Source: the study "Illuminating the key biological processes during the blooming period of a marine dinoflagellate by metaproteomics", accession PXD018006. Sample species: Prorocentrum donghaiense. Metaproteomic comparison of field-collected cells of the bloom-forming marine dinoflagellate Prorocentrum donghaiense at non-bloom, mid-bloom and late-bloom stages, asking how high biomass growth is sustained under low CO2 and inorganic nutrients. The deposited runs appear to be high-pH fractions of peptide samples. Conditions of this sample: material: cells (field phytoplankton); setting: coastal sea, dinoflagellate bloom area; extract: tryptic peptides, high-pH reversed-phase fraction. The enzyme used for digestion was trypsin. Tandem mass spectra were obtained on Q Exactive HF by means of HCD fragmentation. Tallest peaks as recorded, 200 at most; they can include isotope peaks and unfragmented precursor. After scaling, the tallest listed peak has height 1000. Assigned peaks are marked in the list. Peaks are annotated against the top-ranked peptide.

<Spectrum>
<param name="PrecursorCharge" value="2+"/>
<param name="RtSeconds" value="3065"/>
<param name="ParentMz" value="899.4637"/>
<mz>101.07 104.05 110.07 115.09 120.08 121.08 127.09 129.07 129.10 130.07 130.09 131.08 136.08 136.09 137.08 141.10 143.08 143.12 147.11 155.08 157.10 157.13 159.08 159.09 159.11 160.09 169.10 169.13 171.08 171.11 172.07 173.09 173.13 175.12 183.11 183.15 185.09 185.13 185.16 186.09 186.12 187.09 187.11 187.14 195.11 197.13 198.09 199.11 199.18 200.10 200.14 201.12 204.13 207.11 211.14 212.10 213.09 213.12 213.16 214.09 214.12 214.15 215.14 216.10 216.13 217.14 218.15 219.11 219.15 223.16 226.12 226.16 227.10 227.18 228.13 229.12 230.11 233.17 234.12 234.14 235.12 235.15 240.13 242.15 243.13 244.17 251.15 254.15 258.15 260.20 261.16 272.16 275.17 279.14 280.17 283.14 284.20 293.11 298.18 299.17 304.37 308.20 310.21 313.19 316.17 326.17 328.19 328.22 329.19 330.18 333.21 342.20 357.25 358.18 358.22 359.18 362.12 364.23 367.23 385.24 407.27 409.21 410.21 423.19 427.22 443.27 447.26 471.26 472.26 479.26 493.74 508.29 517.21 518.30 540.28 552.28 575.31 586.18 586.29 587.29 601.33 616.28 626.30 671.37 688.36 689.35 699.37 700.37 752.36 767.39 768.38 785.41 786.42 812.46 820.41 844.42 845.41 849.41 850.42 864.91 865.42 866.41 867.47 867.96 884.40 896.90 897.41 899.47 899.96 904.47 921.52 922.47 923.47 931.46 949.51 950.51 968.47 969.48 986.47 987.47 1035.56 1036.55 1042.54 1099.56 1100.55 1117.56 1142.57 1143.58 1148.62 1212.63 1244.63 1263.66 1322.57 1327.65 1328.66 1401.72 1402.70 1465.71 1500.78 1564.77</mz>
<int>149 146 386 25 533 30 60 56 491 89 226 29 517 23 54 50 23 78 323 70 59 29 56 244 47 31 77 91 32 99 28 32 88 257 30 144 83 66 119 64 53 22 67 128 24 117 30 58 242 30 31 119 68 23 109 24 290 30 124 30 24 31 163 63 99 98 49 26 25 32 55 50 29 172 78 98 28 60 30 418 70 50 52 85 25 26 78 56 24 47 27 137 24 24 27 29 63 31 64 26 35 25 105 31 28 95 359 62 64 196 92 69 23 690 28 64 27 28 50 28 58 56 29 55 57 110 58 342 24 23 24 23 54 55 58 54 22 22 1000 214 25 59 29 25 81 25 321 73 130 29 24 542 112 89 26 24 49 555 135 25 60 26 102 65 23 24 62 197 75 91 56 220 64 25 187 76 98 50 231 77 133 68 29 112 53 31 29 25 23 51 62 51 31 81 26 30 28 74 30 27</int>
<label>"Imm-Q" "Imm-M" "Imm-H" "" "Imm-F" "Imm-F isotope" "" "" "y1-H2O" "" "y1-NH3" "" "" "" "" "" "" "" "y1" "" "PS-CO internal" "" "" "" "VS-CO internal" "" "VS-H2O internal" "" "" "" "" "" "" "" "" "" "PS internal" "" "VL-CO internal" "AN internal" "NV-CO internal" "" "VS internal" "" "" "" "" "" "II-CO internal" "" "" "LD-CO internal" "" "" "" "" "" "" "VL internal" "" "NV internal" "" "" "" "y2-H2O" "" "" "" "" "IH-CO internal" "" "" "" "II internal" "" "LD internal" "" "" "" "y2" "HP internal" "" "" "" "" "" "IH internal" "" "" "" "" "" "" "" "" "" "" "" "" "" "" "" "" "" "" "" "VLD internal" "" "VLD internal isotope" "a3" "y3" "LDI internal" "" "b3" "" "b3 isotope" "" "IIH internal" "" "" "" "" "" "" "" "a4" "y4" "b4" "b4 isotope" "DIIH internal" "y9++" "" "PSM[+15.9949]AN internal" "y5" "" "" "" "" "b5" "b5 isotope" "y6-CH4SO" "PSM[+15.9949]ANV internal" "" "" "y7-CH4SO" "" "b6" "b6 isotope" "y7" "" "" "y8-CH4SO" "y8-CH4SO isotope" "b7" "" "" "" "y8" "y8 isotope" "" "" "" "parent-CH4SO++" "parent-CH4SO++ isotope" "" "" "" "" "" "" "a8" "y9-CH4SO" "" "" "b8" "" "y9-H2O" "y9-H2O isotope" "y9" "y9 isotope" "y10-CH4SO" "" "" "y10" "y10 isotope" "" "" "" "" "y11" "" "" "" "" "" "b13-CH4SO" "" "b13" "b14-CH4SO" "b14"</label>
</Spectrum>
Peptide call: [-17.0265]-QFVLDIIHPSM[+15.9949]ANVSK 0.99
PTMs: cyclisation to pyroglutamate on the N-terminus and oxidation on M11 | Elemental formula: C81H128N20O24S | Error: -0.1 ppm | Bond coverage: 12 of 15 | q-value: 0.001 | Order not shown by the fragments: Q1-V3, S10-M11